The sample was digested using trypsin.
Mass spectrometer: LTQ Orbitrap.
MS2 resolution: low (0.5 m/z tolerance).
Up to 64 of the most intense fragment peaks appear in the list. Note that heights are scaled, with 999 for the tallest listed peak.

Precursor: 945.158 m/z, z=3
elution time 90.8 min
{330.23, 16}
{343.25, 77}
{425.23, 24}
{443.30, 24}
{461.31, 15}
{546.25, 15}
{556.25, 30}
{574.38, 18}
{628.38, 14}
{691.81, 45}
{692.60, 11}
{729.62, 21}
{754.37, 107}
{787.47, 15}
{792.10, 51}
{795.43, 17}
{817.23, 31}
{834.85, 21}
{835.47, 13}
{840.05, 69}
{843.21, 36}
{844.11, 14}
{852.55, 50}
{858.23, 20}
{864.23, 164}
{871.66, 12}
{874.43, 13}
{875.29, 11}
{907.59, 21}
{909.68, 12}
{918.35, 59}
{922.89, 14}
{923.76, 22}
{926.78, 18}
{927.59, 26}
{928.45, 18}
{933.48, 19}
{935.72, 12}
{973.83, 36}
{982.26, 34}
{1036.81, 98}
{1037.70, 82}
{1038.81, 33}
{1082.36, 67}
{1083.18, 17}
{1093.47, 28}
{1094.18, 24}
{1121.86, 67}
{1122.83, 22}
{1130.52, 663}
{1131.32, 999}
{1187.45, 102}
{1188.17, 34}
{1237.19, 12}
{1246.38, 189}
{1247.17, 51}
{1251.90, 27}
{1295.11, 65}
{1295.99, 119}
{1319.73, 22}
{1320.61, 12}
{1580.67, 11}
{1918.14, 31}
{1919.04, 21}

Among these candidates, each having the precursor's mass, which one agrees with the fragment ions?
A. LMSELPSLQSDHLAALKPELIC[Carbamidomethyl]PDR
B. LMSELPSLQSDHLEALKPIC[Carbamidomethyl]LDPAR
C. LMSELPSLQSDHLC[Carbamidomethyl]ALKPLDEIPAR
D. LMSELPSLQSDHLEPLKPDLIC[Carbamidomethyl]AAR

B, LMSELPSLQSDHLEALKPIC[Carbamidomethyl]LDPAR. Match counts for b and y ions: 15 for A, 19 for B, 16 for C and 17 for D.

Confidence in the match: 99%
Matched peaks: {"y20 2+": 1130.52, "b22 2+": 1246.38, "y23 3+": 864.23, "y20 3+": 754.37, "y21 2+": 1187.45, "y3": 343.25, "y19 2+": 1082.36, "y16 2+": 918.35, "y21 3+": 792.10, "y12 2+": 691.81, "y17 2+": 982.26, "b5-H2O": 556.25, "y22 2+": 1251.90, "b4-H2O": 443.30, "y22 3+": 834.85, "y24 3+": 907.59, "b14": 1580.67}